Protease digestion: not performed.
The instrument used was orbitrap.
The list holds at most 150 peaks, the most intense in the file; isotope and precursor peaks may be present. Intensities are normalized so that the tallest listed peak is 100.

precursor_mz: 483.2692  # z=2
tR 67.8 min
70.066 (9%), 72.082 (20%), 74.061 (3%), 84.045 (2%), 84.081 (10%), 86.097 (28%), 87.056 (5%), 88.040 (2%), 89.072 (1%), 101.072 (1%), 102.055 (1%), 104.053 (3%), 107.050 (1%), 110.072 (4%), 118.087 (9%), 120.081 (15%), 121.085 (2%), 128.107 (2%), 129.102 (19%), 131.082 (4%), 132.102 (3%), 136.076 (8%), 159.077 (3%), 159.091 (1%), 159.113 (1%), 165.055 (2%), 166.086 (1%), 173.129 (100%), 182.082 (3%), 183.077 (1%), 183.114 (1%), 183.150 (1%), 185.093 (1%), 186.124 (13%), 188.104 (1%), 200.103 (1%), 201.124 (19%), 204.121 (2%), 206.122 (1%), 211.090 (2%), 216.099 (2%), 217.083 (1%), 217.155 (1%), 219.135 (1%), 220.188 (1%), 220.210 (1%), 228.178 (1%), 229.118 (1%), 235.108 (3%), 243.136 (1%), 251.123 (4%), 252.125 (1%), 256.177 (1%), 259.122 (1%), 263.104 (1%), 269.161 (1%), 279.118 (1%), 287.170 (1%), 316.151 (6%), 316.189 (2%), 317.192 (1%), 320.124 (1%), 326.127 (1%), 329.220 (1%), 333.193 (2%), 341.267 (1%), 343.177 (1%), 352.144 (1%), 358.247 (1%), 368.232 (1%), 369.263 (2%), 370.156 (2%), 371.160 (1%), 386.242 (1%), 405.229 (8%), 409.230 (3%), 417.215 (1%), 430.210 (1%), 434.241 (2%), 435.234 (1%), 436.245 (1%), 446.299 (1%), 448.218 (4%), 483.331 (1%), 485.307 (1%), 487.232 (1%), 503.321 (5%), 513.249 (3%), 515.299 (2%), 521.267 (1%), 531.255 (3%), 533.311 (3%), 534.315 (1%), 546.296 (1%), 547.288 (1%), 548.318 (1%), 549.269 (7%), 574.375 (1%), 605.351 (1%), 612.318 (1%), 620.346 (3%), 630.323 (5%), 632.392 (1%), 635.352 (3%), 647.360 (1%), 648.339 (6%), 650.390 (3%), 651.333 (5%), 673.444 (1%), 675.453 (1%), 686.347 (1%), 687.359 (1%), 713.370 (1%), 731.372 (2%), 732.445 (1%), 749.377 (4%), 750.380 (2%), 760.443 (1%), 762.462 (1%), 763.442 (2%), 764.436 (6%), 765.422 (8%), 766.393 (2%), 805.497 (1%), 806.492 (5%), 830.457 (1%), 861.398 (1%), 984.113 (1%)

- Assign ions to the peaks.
  immonium V 72.082; immonium T 74.061; immonium K-NH3 84.081; immonium L/I 86.097; immonium D 88.040; y1 118.087; immonium F 120.081; immonium F isotope 121.085; a2 173.129; b2-H2O 183.114; internal-GK 186.124; b2 201.124; y2 217.155; internal-ID 229.118; internal-DF-CO 235.108; internal-DF 263.104; internal-GKT-H2O 269.161; internal-GKT 287.170; b3 316.151; internal-DFG 320.124; internal-KTV 329.220; internal-FGK 333.193; internal-GKTV 386.242; internal-FGKT 434.241; y4 446.299; internal-DFGK 448.218; y5-H2O 485.307; y5 503.321; a6 620.346; b6-H2O 630.323; b6 648.339; y6 650.390; b7-H2O 731.372; y7 765.422

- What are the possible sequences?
  SIDFGKTVV [99%]

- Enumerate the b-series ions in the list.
  b2, b3 and b6.